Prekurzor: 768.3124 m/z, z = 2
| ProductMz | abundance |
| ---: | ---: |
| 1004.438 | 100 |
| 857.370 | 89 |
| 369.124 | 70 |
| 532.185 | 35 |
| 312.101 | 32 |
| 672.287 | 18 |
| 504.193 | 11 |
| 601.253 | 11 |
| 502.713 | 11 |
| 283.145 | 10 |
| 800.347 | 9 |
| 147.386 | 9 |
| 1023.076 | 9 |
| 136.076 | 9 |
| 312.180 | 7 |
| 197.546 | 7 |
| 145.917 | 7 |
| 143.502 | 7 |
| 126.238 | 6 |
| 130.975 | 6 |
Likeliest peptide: C[Pyro-carbamidomethyl]PAGYFGQAC[Carbamidomethyl]EHR
Confidence: moderate, 70%
Matched peaks: 312.180 (y2), 601.253 (y4), 672.287 (y5), 800.347 (y6), 857.370 (y7), 1004.438 (y8), 312.101 (b3), 369.124 (b4), 532.185 (b5), 504.193 (a5), 136.076 (imm(Y))

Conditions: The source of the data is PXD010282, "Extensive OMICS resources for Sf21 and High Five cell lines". Species listed for the study: Spodoptera frugiperda and Trichoplusia ni. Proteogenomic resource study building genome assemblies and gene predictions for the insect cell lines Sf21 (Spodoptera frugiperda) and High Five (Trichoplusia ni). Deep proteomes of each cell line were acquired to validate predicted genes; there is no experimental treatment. Experimental condition: strain: High Five; material: cells; extract: tryptic peptides, high pH reversed-phase prefractionated; method: MaxQuant Andromeda peak list, HCD FTMS. The protein sample was treated with trypsin for digestion. The peak lists were processed by MaxQuant, which moves fragments of known charge to their 1+ m/z.